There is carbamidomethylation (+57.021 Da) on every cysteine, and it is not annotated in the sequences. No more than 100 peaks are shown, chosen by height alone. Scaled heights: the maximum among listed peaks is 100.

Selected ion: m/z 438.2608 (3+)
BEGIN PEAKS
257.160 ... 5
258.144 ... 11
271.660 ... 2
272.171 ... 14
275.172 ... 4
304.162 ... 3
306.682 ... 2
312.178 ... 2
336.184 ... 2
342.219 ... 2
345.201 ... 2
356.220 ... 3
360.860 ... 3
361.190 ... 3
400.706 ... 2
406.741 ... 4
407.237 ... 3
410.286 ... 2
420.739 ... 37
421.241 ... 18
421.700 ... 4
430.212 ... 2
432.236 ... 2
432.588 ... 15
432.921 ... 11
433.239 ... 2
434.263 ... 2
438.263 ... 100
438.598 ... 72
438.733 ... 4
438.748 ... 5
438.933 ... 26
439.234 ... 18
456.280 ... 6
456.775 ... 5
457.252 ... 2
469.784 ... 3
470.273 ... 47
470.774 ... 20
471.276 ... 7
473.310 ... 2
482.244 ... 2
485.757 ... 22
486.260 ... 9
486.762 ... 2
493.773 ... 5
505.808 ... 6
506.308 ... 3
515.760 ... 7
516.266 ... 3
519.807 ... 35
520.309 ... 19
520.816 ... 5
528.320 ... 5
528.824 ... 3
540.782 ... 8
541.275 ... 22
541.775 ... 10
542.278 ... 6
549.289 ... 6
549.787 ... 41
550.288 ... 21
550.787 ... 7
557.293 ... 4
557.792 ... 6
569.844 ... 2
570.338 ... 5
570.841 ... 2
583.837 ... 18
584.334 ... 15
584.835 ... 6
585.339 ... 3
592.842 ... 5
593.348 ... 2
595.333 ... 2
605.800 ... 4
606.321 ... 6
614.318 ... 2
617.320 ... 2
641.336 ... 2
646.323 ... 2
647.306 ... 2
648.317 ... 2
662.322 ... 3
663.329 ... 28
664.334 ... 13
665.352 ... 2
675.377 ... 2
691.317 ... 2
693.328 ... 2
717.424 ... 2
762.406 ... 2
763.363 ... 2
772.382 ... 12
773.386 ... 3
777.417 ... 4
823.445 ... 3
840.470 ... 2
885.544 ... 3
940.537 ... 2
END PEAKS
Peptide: RRDAIVEVVQK
Assignment confidence: very strong
Mass error: -1.3 ppm
Backbone bonds with an ion: 7 of 10
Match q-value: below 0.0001
Species: Myxococcus xanthus
Residues the ladder does not order: R1-D3, A4-I5
Fragment ions:
y2+ +QK	275.17
y4+ +VV	473.31
y8+	885.54
b5++	306.68
b6++ +V	356.22
b7+ +E	840.47
b7++	420.74
b8++ +V	470.27
b9++ +V	519.81
b10++ +Q	583.84
y2-H2O+	257.16
y2-NH3+	258.14
y4-NH3+	456.28
b4-NH3+	482.24
b5-NH3+	595.33
b7-NH3+	823.45
p-NH3+++	432.59
p+++	438.26
b7++ isotope	421.24
p-NH3+++ isotope	432.92
p+++ isotope	438.60
p+++ 2nd isotope	438.93
b8++ isotope	470.77
b8++ 2nd isotope	471.28
b9++ isotope	520.31
b10++ isotope	584.33
b10++ 2nd isotope	584.84
b10++ 3rd isotope	585.34

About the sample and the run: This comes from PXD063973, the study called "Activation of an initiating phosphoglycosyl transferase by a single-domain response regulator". The sample was taken from Myxococcus xanthus DK 1622. Sample conditions: strain: DK1622 background; material: cells. Cleaved with trypsin. Instrument: Orbitrap Exploris 480, HCD.